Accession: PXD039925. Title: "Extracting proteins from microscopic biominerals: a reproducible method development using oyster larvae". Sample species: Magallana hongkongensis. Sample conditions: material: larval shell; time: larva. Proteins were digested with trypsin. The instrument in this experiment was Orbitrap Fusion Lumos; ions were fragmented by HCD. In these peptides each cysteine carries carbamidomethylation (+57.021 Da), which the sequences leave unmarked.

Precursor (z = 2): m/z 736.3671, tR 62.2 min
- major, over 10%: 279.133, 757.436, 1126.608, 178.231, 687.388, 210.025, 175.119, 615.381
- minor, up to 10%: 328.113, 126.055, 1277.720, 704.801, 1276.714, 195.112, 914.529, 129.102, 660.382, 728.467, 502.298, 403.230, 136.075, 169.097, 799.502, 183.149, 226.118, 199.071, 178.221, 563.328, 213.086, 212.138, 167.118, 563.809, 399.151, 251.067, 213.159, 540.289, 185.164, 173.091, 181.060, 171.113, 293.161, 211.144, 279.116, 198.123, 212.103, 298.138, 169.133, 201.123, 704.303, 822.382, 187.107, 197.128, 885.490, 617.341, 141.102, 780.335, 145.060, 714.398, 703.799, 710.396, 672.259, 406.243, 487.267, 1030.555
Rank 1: ESEPDDAILVIDR, very strong
PTMs: none
Monoisotopic mass: 1470.7202 Da
Mass error: -0.4 ppm
Intensity explained: 20%
Cleavages seen: 8 of 12
Observed mass: 1470.720 Da
Peptide ends: one end was not made by the enzyme
Interpreted peaks: {"y1": 175.12, "b2-H2O": 199.07, "b3-H2O": 328.11, "y3": 403.23, "y4": 502.30, "y10++": 563.81, "y5": 615.38, "y6": 728.47, "y7": 799.50, "y8": 914.53, "y10": 1126.61}